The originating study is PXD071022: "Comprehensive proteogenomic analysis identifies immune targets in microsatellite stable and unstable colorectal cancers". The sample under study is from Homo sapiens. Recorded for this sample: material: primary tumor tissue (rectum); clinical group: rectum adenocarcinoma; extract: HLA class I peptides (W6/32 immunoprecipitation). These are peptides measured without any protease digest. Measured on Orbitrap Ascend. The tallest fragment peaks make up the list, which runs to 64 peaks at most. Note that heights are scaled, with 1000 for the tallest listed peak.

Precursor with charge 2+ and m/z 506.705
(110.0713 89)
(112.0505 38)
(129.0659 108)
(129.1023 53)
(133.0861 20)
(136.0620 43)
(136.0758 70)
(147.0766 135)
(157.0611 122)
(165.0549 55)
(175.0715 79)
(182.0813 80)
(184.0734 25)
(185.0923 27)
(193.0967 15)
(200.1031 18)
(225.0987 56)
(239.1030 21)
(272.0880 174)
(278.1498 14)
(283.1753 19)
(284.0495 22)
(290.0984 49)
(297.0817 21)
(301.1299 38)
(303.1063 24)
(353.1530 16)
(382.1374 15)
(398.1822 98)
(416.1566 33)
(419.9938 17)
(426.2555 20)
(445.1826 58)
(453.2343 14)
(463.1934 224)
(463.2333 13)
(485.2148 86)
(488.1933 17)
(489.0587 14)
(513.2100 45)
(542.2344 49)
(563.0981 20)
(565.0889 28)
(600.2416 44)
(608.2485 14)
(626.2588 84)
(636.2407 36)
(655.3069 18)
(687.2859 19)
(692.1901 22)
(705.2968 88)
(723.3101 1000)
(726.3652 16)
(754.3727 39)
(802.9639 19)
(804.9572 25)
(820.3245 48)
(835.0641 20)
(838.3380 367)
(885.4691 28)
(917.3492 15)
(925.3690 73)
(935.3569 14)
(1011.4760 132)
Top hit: SSDPYHSGY (high)
Chemical formula: C44H57N11O17 | Bond coverage: 7 of 8 | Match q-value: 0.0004 | Neutral mass: 1011.395 Da | Stretches of unproven order: H6-S7
Peak identities: H immonium at 110.0713 | Y immonium at 136.0758 | a2 at 147.0766 | b2-H2O at 157.0611 | b2 at 175.0715 | y1 at 182.0813 | int(HS) at 225.0987 | y2 at 239.1030 | b3-H2O at 272.0880 | b3 at 290.0984 | int(YH) at 301.1299 | y6-H2O++ at 353.1530 | int(PYH) at 398.1822 | y4-H2O at 445.1826 | y4 at 463.1934 | int(PYHS) at 485.2148 | int(DPYH) at 513.2100 | int(PYHSG) at 542.2344 | y5-H2O at 608.2485 | y5 at 626.2588 | y6-H2O at 705.2968 | y6 at 723.3101 | y7-H2O at 820.3245 | y7 at 838.3380 | y8 at 925.3690